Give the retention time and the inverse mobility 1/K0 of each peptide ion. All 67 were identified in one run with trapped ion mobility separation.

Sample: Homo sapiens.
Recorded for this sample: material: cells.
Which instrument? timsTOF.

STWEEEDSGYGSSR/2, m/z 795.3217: 20.6 min, 1/K0 1.012
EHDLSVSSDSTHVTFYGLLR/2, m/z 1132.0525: 57.3 min, 1/K0 1.271
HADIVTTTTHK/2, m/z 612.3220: 7.2 min, 1/K0 0.935
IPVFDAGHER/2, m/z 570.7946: 25.7 min, 1/K0 0.922
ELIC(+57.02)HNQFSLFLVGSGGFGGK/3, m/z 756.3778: 76.2 min, 1/K0 0.927
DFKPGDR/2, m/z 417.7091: 8.0 min, 1/K0 0.766
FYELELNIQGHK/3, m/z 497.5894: 50.1 min, 1/K0 0.797
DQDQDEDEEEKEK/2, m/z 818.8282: 6.6 min, 1/K0 1.025
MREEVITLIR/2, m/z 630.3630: 41.9 min, 1/K0 0.967
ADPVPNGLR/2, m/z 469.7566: 17.2 min, 1/K0 0.836
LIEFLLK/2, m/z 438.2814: 65.7 min, 1/K0 0.802
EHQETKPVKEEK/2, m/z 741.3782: 1.5 min, 1/K0 1.004
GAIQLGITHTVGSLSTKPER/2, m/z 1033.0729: 41.3 min, 1/K0 1.241
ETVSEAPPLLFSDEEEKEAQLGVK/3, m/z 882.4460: 61.5 min, 1/K0 1.005
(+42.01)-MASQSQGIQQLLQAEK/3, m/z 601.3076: 54.8 min, 1/K0 0.902
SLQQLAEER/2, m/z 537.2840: 26.1 min, 1/K0 0.876
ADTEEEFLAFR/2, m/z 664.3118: 56.6 min, 1/K0 0.950
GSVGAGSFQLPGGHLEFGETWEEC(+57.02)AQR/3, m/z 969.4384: 67.7 min, 1/K0 1.009
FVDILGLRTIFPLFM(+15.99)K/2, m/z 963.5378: 68.2 min, 1/K0 1.165
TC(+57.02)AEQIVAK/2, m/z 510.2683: 13.7 min, 1/K0 0.877
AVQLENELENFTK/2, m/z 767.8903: 59.8 min, 1/K0 1.029
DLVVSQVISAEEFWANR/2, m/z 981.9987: 85.9 min, 1/K0 1.159
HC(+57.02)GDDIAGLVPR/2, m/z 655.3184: 35.9 min, 1/K0 0.972
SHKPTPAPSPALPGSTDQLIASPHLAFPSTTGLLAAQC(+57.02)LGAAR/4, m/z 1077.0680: 73.2 min, 1/K0 1.055
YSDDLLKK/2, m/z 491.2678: 16.4 min, 1/K0 0.851
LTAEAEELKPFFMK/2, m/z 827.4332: 60.0 min, 1/K0 1.139
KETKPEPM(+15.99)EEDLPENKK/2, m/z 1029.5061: 7.5 min, 1/K0 1.148
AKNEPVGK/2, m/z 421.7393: 1.8 min, 1/K0 0.765
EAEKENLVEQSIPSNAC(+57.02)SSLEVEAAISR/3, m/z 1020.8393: 57.9 min, 1/K0 1.049
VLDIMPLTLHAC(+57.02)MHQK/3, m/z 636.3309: 55.1 min, 1/K0 0.897
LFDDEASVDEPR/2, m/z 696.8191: 33.3 min, 1/K0 0.985
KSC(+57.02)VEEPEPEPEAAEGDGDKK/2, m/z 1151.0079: 10.8 min, 1/K0 1.207
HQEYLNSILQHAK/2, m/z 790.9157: 33.9 min, 1/K0 1.110
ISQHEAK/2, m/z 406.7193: 0.5 min, 1/K0 0.769
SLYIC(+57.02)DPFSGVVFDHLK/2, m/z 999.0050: 79.7 min, 1/K0 1.184
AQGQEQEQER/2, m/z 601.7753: 4.8 min, 1/K0 0.898
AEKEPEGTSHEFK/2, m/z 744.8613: 7.1 min, 1/K0 0.999
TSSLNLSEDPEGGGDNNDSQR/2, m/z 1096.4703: 25.3 min, 1/K0 1.184
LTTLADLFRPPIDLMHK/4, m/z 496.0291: 80.8 min, 1/K0 0.841
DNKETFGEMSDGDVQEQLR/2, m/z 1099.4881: 39.0 min, 1/K0 1.222
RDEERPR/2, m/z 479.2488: 0.5 min, 1/K0 0.812
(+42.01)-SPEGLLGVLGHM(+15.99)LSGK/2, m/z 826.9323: 51.2 min, 1/K0 1.101
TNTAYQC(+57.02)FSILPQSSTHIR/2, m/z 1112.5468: 51.1 min, 1/K0 1.254
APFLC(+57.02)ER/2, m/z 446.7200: 25.8 min, 1/K0 0.822
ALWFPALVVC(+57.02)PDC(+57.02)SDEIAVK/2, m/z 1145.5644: 86.0 min, 1/K0 1.269
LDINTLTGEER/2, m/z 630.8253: 43.2 min, 1/K0 0.937
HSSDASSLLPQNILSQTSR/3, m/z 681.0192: 54.3 min, 1/K0 0.871
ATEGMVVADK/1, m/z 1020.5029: 14.8 min, 1/K0 1.162
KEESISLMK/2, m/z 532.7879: 19.2 min, 1/K0 0.872
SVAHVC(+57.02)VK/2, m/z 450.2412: 7.8 min, 1/K0 0.807
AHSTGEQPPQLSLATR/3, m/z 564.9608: 27.5 min, 1/K0 0.812
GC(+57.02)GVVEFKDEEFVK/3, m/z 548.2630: 40.5 min, 1/K0 0.842
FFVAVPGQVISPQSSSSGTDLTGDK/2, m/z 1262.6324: 67.7 min, 1/K0 1.318
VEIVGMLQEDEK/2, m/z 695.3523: 50.0 min, 1/K0 0.992
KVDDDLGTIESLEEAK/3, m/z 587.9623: 47.9 min, 1/K0 0.890
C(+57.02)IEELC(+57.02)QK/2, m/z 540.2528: 16.9 min, 1/K0 0.868
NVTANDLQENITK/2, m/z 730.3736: 29.0 min, 1/K0 1.002
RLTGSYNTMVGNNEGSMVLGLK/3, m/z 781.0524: 52.3 min, 1/K0 0.917
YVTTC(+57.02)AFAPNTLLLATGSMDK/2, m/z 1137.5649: 78.1 min, 1/K0 1.287
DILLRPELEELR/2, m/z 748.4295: 60.2 min, 1/K0 1.047
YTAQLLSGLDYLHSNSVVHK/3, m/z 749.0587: 58.0 min, 1/K0 1.007
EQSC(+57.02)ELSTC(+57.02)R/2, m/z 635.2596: 9.6 min, 1/K0 0.919
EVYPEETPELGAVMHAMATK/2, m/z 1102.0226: 66.1 min, 1/K0 1.263
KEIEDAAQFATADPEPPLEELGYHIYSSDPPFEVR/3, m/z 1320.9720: 78.9 min, 1/K0 1.186
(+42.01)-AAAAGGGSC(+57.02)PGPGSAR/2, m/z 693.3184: 14.4 min, 1/K0 0.991
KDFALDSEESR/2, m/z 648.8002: 16.8 min, 1/K0 0.955
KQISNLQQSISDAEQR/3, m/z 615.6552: 27.1 min, 1/K0 0.860